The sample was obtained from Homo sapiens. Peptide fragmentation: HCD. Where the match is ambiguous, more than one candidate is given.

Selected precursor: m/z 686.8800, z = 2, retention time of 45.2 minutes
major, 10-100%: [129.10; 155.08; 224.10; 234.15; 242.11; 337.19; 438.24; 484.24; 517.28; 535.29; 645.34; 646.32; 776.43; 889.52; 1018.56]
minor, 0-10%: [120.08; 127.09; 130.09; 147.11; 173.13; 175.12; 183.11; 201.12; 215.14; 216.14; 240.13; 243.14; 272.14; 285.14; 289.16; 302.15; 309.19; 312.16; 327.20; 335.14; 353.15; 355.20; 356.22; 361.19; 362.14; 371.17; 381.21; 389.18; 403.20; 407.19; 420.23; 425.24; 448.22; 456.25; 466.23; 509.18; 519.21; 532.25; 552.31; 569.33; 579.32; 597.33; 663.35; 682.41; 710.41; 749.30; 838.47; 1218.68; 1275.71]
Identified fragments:
147.11: y1 +K
234.15: y2 +S
381.21: y3 +F
438.24: y4 +G
535.29: y5 +P
663.35: y6 +Q
776.43: y7 +L
889.52: y8 +L
1018.56: y9 +E
1218.68: y11 +SL
1275.71: y12 +G
155.08: b2 +PG
242.11: b3 +S
355.20: b4 +L
484.24: b5 +E
597.33: b6 +L
710.41: b7 +L
838.47: b8 +Q
129.10: y1-H2O
130.09: y1-NH3
216.14: y2-H2O
420.23: y4-H2O
517.28: y5-H2O
645.34: y6-H2O
646.32: y6-NH3
224.10: b3-H2O
337.19: b4-H2O
466.23: b5-H2O
579.32: b6-H2O
127.09: a2
327.20: a4
456.25: a5
569.33: a6
682.41: a7
173.13: internal SL-CO
183.11: internal SL-H2O
201.12: internal SL
215.14: internal LE-CO
243.14: internal LE
302.15: internal PGF
356.22: internal LEL
389.18: internal PGFS
120.08: immonium F
Peptide call: PGSLELLQPGFSK
Conf.: 99%
Other contenders: none
Monoisotopic mass: 1371.7398 Da
Share of listed intensity explained: 84%
Backbone bonds with an ion: 12 of 12
Protein's organism: Homo sapiens
Order not fixed by the main ion series: none